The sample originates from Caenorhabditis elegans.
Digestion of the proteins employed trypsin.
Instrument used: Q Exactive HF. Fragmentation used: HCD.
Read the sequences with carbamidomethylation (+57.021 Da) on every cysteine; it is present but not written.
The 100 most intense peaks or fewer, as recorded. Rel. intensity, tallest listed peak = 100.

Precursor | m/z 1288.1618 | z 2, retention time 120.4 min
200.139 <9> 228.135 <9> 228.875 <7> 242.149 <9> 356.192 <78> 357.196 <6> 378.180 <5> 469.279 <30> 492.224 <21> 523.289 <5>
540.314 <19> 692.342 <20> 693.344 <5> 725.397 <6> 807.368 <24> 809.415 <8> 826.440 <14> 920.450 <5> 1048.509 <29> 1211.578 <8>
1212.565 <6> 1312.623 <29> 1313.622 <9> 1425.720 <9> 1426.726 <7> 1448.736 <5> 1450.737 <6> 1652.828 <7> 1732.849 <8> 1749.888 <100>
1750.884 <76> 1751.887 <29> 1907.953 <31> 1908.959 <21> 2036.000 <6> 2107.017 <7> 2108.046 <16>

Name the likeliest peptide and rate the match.
  NLQIAQGTPGGLITYGAIDTVNCAK - 99%

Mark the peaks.
- 378.180: y3
- 492.224: y4
- 692.342: y6
- 807.368: y7
- 920.450: y8
- 1048.509: y10
- 1211.578: y11
- 1312.623: y12
- 1425.720: y13
- 1652.828: y16
- 1749.888: y17
- 1907.953: y19
- 2036.000: y20
- 228.135: b2
- 356.192: b3
- 469.279: b4
- 540.314: b5
- 725.397: b7
- 826.440: b8
- 1732.849: y17-NH3
- 523.289: b5-NH3
- 809.415: b8-NH3
- 200.139: a2
- 242.149: internal LQ
- 357.196: b3 iso1
- 693.344: y6 iso1
- 1313.622: y12 iso1
- 1426.726: y13 iso1
- 1750.884: y17 iso1
- 1751.887: y17 iso2
- 1908.959: y19 iso1

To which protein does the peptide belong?
Aspartic protease 1 (asp-1, G5EEI4), residues 218 to 242.

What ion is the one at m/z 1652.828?
Ion y16 is the peak at m/z 1652.828: the last 16 residues (GGLITYGAIDTVNCAK), charge 1+.

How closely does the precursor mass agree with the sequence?
A theoretical m/z of 1288.1629 puts the error at -0.8 ppm.

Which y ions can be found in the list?
y3, y4, y6, y7, y8, y10, y11, y12, y13, y16, y17, y19 and y20.